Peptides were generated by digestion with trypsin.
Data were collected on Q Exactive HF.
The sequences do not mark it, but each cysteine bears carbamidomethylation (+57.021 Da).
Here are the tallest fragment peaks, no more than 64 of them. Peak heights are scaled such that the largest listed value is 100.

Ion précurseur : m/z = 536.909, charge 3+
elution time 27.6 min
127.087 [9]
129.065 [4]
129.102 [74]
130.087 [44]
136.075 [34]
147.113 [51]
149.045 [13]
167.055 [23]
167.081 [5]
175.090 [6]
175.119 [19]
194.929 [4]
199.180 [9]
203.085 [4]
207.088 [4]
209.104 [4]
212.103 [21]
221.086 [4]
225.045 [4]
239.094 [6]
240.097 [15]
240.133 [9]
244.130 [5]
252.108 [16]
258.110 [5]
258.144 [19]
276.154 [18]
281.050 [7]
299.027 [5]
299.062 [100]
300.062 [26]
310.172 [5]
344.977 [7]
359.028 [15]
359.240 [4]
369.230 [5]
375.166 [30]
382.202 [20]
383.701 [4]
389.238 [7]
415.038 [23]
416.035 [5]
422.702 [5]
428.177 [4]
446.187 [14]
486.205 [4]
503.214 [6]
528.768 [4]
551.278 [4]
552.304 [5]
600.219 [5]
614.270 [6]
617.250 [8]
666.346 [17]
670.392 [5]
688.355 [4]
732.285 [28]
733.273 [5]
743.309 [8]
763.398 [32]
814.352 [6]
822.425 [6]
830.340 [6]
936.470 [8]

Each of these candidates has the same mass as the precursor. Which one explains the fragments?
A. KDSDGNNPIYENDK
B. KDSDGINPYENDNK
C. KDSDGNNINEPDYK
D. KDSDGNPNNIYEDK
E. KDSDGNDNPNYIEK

E fits best. Series b and y, matched ions: 6 for A, 5 for B, 7 for C, 6 for D and 13 for E.

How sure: firm
Ions assigned: 129.102 y1-H2O, 130.087 y1-NH3, 136.075 immonium Y, 147.113 y1, 244.130 b2, 252.108 b5++, 258.144 y2-H2O, 276.154 y2, 375.166 int. PNY, 382.202 y6++, 389.238 y3, 428.177 b4-H2O, 446.187 b4, 503.214 b5, 552.304 y4, 600.219 b6-NH3, 617.250 b6, 666.346 y5, 732.285 b7, 763.398 y6